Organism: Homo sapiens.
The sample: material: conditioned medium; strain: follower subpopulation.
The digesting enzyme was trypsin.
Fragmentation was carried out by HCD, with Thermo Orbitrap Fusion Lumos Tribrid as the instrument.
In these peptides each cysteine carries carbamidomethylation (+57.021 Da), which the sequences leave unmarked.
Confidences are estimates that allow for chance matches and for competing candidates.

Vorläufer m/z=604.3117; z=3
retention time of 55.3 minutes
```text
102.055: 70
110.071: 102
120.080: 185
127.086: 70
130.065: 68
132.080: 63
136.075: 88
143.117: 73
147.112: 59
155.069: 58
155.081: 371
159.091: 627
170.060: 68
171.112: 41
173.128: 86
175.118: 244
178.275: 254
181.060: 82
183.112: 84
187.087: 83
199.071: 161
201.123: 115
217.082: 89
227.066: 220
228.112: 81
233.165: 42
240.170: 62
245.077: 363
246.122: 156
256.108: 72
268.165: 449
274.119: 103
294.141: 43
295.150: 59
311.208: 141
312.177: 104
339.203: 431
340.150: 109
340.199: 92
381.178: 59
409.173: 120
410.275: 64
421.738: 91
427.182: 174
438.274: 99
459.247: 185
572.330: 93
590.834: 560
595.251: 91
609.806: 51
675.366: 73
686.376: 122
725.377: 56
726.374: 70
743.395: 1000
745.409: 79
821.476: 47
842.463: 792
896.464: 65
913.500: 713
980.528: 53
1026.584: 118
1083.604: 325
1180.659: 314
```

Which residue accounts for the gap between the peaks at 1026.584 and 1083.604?
Difference 57.020, in line with glycine (G) (residue mass 57.021).

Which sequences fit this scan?
EDLSWPGLAVGNLFHR (very strong)

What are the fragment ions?
y1: 175.12
y2: 312.18
y3: 459.25
y4: 572.33
y5: 686.38
y6: 743.40
y7: 842.46
y7++: 421.74
y8: 913.50
y9: 1026.58
y10: 1083.60
y11: 1180.66
y11++: 590.83
b2: 245.08
y2-NH3: 295.15
y6-NH3: 726.37
y12-NH3++: 675.37
b2-H2O: 227.07
b3-H2O: 340.15
b4-H2O: 427.18
a1: 102.06
a2: 217.08
int. PG-CO: 127.09
int. GL-CO: 143.12
int. PG: 155.08
int. GL: 171.11
int. LS-CO: 173.13
int. LS-H2O: 183.11
int. LS: 201.12
int. SW-CO: 246.12
int. SW-H2O: 256.11
int. PGL: 268.17
int. SW: 274.12
int. PGLA: 339.20
int. PGLAV: 438.27
imm. H: 110.07
imm. F: 120.08
imm. W: 159.09

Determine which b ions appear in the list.
b2.

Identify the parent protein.
Renin receptor (ATP6AP2, O75787), residues 56 to 71.

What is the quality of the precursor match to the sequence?
Taking 604.3127 as the calculated m/z, the error equals -1.6 ppm.

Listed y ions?
y1, y2, y3, y4, y5, y6, y7, y8, y9, y10 and y11.